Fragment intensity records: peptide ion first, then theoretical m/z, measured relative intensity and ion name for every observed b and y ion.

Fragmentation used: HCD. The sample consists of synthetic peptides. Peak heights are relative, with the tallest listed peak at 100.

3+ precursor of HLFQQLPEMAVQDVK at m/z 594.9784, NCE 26
> 147.1128 4 y1+
> 246.1812 7 y2+
> 251.1503 4 b2+
> 263.6423 9 b4++
> 327.6715 22 b5++
> 361.2082 1 y3+
> 384.2136 6 b6++
> 395.7100 1 y7++
> 398.2187 7 b3+
> 489.2667 5 y4+
> 497.2613 2 b8++
> 508.7577 56 y9++
> 526.2772 14 b4+
> 565.2997 1 y10++
> 588.3351 11 y5+
> 654.3358 72 b5+
> 659.3723 14 y6+
> 767.4199 43 b6+
> 790.4128 16 y7+
> 919.4553 10 y8+
> 993.5153 8 b8+
> 1016.5081 100 y9+

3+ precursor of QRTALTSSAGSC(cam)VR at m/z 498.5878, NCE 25
> 175.1190 4 y1+
> 217.6126 1 y3++
> 261.1287 1 y4++
> 274.1874 3 y2+
> 285.6715 3 b5++
> 289.6394 3 y5++
> 325.1580 6 y6++
> 336.1954 13 b6++
> 368.6740 5 y7++
> 379.7114 3 b7++
> 412.1900 4 y8++
> 423.2274 4 b8++
> 434.2180 6 y3+
> 457.2518 7 b4+
> 458.7460 1 b9++
> 462.7138 1 y9++
> 487.2567 5 b10++
> 521.2501 15 y4+
> 570.3358 26 b5+
> 578.2715 100 y5+
> 649.3086 36 y6+
> 671.3835 18 b6+
> 736.3406 23 y7+
> 758.4155 12 b7+
> 823.3727 14 y8+
> 845.4476 9 b8+
> 916.4847 1 b9+
> 924.4203 1 y9+

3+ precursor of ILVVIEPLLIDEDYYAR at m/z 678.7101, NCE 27
> 175.1190 10 y1+
> 227.1754 39 b2+
> 246.1561 4 y2+
> 326.2438 11 b3+
> 409.2194 15 y3+
> 425.3122 13 b4+
> 522.7353 12 y8++
> 538.3963 13 b5+
> 572.2827 31 y4+
> 579.2773 3 y9++
> 667.4389 29 b6+
> 684.3457 22 y11++
> 687.3097 25 y5+
> 748.8670 3 y12++
> 764.4916 19 b7+
> 816.3522 32 y6+
> 877.5757 42 b8+
> 904.4775 10 y15++
> 931.3792 100 y7+
> 990.6598 19 b9+
> 1044.4633 52 y8+
> 1157.5474 12 y9+
> 1367.6842 10 y11+

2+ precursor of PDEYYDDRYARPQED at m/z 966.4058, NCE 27
> 488.1987 8 y4+
> 517.7543 16 y8++
> 575.2678 28 y9++
> 722.8101 11 b11++
> 783.2832 12 b6+
> 795.8446 15 y12++
> 860.3659 100 y13++
> 898.3101 8 b7+
> 899.8870 29 b14++
> 1034.5013 14 y8+
> 1149.5283 12 y9+

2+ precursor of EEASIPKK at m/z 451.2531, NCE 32
> 147.1128 34 y1+
> 259.0925 8 b2+
> 275.2078 16 y2+
> 322.2105 10 y6++
> 372.2605 100 y3+
> 485.3446 13 y4+
> 572.3766 26 y5+
> 643.4138 39 y6+

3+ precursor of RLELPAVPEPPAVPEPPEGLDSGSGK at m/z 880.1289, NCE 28
> 147.1128 4 y1+
> 204.1343 2 y2+
> 348.1878 1 y4+
> 435.2198 8 y5+
> 473.7274 8 y10++
> 503.2900 2 b9++
> 512.3191 5 b4+
> 522.2538 100 y11++
> 550.2467 4 y6+
> 551.8164 6 b10++
> 600.3428 3 b11++
> 635.3015 15 y13++
> 680.4090 8 b6+
> 684.8357 3 y14++
> 685.3956 3 b13++
> 720.3522 7 y8+
> 720.3542 7 y15++
> 779.4774 66 b7+
> 817.4070 51 y17++
> 849.3948 3 y9+
> 930.4547 4 y19++
> 946.4476 11 y10+
> 1005.5728 80 b9+
> 1043.5004 67 y11+
> 1172.5430 4 y12+
> 1269.5957 63 y13+
> 1368.6642 4 y14+
> 1369.7838 35 b13+
> 1536.7540 3 y16+
> 1595.8792 3 b15+

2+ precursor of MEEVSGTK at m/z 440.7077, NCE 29
> 147.1128 28 y1+
> 248.1605 5 y2+
> 261.0904 29 b2+
> 305.1819 11 y3+
> 390.1329 11 b3+
> 392.2140 29 y4+
> 491.2824 30 y5+
> 620.3250 100 y6+
> 749.3676 95 y7+

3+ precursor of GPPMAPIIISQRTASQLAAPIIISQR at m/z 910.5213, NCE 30
> 155.0815 15 b2+
> 175.1190 7 y1+
> 252.1343 10 b3+
> 303.1775 1 y2+
> 383.1747 6 b4+
> 390.2096 1 y3+
> 454.2119 30 b5+
> 503.2936 1 y4+
> 551.2646 1 b6+
> 616.3777 1 y5+
> 664.3487 1 b7+
> 777.4327 1 b8+
> 812.9783 1 y15++
> 826.5145 10 y7+
> 897.5516 5 y8+
> 920.5236 7 y17++
> 968.5887 4 y9+
> 977.0656 7 y18++
> 977.5488 9 b10+
> 1033.6077 6 y19++
> 1090.1497 3 y20++
> 1138.6760 100 y21++
> 1174.1946 20 y22++
> 1239.7148 9 y23++
> 1288.2412 42 y24++

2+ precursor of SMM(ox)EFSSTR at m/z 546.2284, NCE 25
> 175.1190 28 y1+
> 219.0798 4 b2+
> 363.1987 19 y3+
> 366.1152 33 b3+
> 437.1922 12 y7++
> 450.2307 52 y4+
> 495.1578 24 b4+
> 502.7124 23 y8++
> 597.2991 85 y5+
> 726.3417 100 y6+
> 873.3771 18 y7+

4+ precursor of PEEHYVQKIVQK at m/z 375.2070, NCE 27
> 147.1128 51 y1+
> 227.1026 17 b2+
> 244.1656 18 y4++
> 247.1057 37 b4++
> 275.1714 27 y2+
> 328.6374 39 b5++
> 356.1452 21 b3+
> 374.2398 100 y3+
> 375.5294 51 b9+++
> 378.1716 14 b6++
> 381.5609 10 y9+++
> 421.7766 29 y7++
> 442.2009 38 b7++
> 451.2383 8 b11+++
> 467.5893 19 y11+++
> 487.3239 39 y4+
> 493.2041 61 b4+
> 503.3082 22 y8++
> 506.2484 29 b8++
> 562.7904 10 b9++
> 615.4188 22 y5+
> 656.2675 40 b5+
> 743.4774 13 y6+
> 755.3359 27 b6+
> 883.3945 18 b7+

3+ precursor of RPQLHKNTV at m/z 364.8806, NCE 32
> 110.0706 69 Imm-H
> 118.0863 39 y1+
> 191.6135 21 b3++
> 219.1339 8 y2+
> 254.1611 100 b2+
> 316.6850 19 b5++
> 380.7325 46 b6++
> 382.2197 78 b3+
> 437.7539 47 b7++
> 461.2718 14 y4+
> 488.2778 9 b8++
> 495.3038 46 b4+
> 632.3627 79 b5+
> 760.4576 9 b6+

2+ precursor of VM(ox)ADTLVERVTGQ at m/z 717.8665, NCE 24
> 147.0764 27 y1+
> 204.0979 37 y2+
> 247.1111 70 b2+
> 305.1456 36 y3+
> 318.1482 27 b3+
> 404.2140 8 y4+
> 433.1751 26 b4+
> 516.2631 4 b9++
> 534.2228 14 b5+
> 560.3151 25 y5+
> 565.7974 13 b10++
> 594.8146 3 y11++
> 616.3212 37 b11++
> 644.8319 10 b12++
> 647.3069 30 b6+
> 668.3323 15 y12++
> 689.3577 59 y6+
> 746.3753 16 b7+
> 788.4261 65 y7+
> 875.4179 6 b8+
> 901.5101 31 y8+
> 1002.5579 29 y9+
> 1031.5190 9 b9+
> 1117.5848 29 y10+
> 1130.5874 33 b10+
> 1188.6219 100 y11+
> 1231.6351 26 b11+
> 1288.6566 15 b12+
> 1335.6573 2 y12+

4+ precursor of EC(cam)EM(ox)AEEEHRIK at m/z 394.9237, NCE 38
> 147.1128 90 y1+
> 260.1969 25 y2+
> 277.1821 79 y4++
> 290.0805 32 b2+
> 341.7034 11 y5++
> 406.2247 25 y6++
> 416.2980 75 y3+
> 419.1231 48 b3+
> 470.7460 7 y7++
> 506.2645 33 y8++
> 553.3569 100 y4+
> 682.3995 36 y5+
> 811.4421 34 y6+

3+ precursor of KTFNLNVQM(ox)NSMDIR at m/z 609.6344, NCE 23
> 175.1190 41 y1+
> 288.2030 57 y2+
> 359.6978 35 b6++
> 377.2183 14 b3+
> 403.2299 30 y3+
> 409.2320 39 b7++
> 441.6940 41 y7++
> 473.2613 27 b8++
> 491.2613 24 b4+
> 505.7233 48 y8++
> 534.2704 78 y4+
> 546.7789 63 b9++
> 555.2575 26 y9++
> 612.2790 24 y10++
> 621.3025 89 y5+
> 647.3165 42 b11++
> 668.8210 12 y11++
> 718.3882 89 b6+
> 735.3454 100 y6+
> 817.4567 90 b7+
> 882.3808 93 y7+
> 945.5153 48 b8+
> 1010.4394 26 y8+
> 1092.5507 13 b9+